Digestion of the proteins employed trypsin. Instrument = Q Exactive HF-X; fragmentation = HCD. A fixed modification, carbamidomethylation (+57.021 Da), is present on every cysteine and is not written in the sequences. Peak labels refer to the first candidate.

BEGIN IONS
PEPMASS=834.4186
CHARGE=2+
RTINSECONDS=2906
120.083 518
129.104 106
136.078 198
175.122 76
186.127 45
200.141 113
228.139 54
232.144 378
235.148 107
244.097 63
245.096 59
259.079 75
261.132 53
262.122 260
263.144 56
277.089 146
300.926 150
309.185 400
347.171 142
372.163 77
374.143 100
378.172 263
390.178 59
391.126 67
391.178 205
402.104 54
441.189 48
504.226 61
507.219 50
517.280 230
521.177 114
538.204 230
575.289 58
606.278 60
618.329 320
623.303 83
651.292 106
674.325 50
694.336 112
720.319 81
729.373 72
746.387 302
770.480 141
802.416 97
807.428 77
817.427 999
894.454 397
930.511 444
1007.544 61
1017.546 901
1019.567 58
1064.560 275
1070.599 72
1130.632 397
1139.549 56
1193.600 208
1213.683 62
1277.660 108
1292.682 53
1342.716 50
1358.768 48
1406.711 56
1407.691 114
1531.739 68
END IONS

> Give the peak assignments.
{"120.08": "imm(F)", "175.12": "y1", "232.14": "y2", "244.10": "int NE", "245.10": "b2-NH3", "259.08": "int EM[+15.9949]-H2O", "261.13": "int M[+15.9949]L", "262.12": "b2", "277.09": "int EM[+15.9949]", "347.17": "y3", "372.16": "int EM[+15.9949]L-H2O", "374.14": "b3-NH3", "390.18": "int EM[+15.9949]L", "517.28": "y5", "521.18": "b4-NH3", "538.20": "b4", "618.33": "y6", "651.29": "b5", "674.33": "b6-CH4SO", "720.32": "b6-H2O", "746.39": "y7", "802.42": "parent-CH4SO++", "817.43": "y8", "930.51": "y9", "1017.55": "y10", "1130.63": "y11", "1277.66": "y12", "1342.72": "y13-CH4SO", "1406.71": "y13"}

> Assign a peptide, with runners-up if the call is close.
FNEM[+15.9949]LSIAQTGLDGR (secure)

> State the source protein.
LCP family protein (RAK27_08945, A0AAW9K5X0, Carnobacterium maltaromaticum), residues 276 to 290.

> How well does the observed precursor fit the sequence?
The theoretical m/z is 834.4065, which gives an error of +14.5 ppm.

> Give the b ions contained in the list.
b2, b4 and b5.

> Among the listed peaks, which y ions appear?
y1, y2, y3, y5, y6, y7, y8, y9, y10, y11, y12 and y13.